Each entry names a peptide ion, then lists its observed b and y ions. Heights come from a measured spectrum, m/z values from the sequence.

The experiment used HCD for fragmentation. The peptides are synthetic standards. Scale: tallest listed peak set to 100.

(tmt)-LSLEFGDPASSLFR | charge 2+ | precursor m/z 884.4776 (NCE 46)
mass=175.119;height=41 = y1+
mass=322.187;height=8 = y2+
mass=343.254;height=38 = b1+
mass=430.286;height=46 = b2+
mass=435.271;height=4 = y3+
mass=522.303;height=5 = y4+
mass=543.370;height=17 = b3+
mass=609.336;height=4 = y5+
mass=672.413;height=35 = b4+
mass=680.373;height=2 = y6+
mass=777.425;height=100 = y7+
mass=819.481;height=5 = b5+
mass=876.503;height=5 = b6+
mass=991.530;height=30 = b7+
mass=1096.542;height=2 = y10+

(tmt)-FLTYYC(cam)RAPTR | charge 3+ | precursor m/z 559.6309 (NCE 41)
mass=175.119;height=100 = y1+
mass=187.113;height=3 = y3++
mass=276.167;height=5 = y2+
mass=300.682;height=3 = y5++
mass=373.219;height=33 = y3+
mass=377.239;height=55 = b1+
mass=380.698;height=4 = y6++
mass=444.257;height=44 = y4+
mass=490.323;height=61 = b2+
mass=543.761;height=3 = y8++
mass=591.370;height=79 = b3+
mass=594.285;height=7 = y9++
mass=617.318;height=23 = b7++
mass=650.827;height=14 = y10++
mass=652.837;height=5 = b8++
mass=701.363;height=6 = b9++
mass=754.434;height=37 = b4+
mass=917.497;height=13 = b5+
mass=923.452;height=2 = y7+
mass=1077.528;height=4 = b6+
mass=1187.563;height=2 = y9+

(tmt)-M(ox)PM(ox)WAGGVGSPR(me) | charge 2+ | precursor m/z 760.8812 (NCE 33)
mass=189.135;height=27 = y1+
mass=286.187;height=18 = y2+
mass=373.219;height=3 = y3+
mass=377.206;height=100 = b1+
mass=430.241;height=6 = y4+
mass=572.782;height=20 = y11++
mass=643.352;height=22 = y7+
mass=714.389;height=31 = y8+
mass=878.410;height=4 = b5+
mass=900.469;height=21 = y9+
mass=992.453;height=4 = b7+
mass=1091.521;height=4 = b8+
mass=1144.557;height=46 = y11+

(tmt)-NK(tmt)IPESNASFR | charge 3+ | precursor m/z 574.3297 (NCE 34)
mass=175.119;height=27 = y1+
mass=322.187;height=2 = y2+
mass=344.213;height=5 = b1+
mass=351.239;height=51 = b2++
mass=407.781;height=100 = b3++
mass=409.219;height=2 = y3+
mass=454.217;height=7 = y8++
mass=456.308;height=1 = b4++
mass=480.257;height=3 = y4+
mass=520.829;height=22 = b5++
mass=564.345;height=15 = b6++
mass=594.299;height=3 = y5+
mass=621.366;height=19 = b7++
mass=656.885;height=17 = b8++
mass=681.331;height=14 = y6+
mass=689.388;height=6 = y10++
mass=700.401;height=22 = b9++
mass=773.935;height=8 = b10++
mass=810.374;height=3 = y7+
mass=814.555;height=3 = b3+
mass=907.427;height=36 = y8+
mass=1020.511;height=3 = y9+